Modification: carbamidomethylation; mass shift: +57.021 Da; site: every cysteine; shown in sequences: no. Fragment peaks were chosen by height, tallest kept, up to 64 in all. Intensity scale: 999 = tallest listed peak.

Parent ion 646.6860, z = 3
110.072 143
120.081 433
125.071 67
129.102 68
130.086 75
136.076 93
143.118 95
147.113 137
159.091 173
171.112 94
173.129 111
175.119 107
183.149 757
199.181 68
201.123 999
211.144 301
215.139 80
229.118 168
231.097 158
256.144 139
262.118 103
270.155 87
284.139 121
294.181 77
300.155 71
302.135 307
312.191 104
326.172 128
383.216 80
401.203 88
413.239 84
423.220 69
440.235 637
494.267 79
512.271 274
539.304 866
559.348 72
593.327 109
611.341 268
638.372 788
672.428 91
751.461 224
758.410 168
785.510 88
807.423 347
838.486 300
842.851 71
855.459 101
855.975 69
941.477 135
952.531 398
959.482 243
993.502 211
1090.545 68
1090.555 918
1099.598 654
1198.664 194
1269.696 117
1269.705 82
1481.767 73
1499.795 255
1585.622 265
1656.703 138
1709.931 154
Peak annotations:
110.072  imm(H)
120.081  imm(F)
143.118  AV-CO internal
171.112  AV internal
175.119  y1
183.149  LP-CO internal
201.123  a2
211.144  LP internal
215.139  IT internal
229.118  b2
231.097  TE internal
262.118  FN internal
270.155  y5²⁺
294.181  PIT-H2O internal
300.155  EAV internal
302.135  TEA internal
312.191  PIT internal
326.172  b3
383.216  y3
401.203  TEAV internal
440.235  y4
512.271  PITEA internal
539.304  y5
611.341  PITEAV internal
638.372  y6
751.461  y7
838.486  y8
952.531  y9
1099.598  y10
1198.664  y11
1269.705  y12
1499.795  y14
1709.931  y16
Rank 1: DLPITEAVFNSLVVGHAR
Match probability: 0.99
Could also be: none in contention
Modified residues: none
Formula: C87H140N24O26
Bond coverage: 14 of 17
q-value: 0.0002
Protein: Leucine-rich PPR motif-containing protein, mitochondrial (lrpprc, A0A8N1TT16)
Species: Danio rerio

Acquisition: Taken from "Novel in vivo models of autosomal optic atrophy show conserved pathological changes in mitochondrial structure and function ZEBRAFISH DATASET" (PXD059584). The sample was taken from Danio rerio. Digest: trypsin. Mass spectrometer: Q Exactive. These are deconvoluted peaks, so an ion of higher charge, the precursor included, can appear at its 1+ m/z.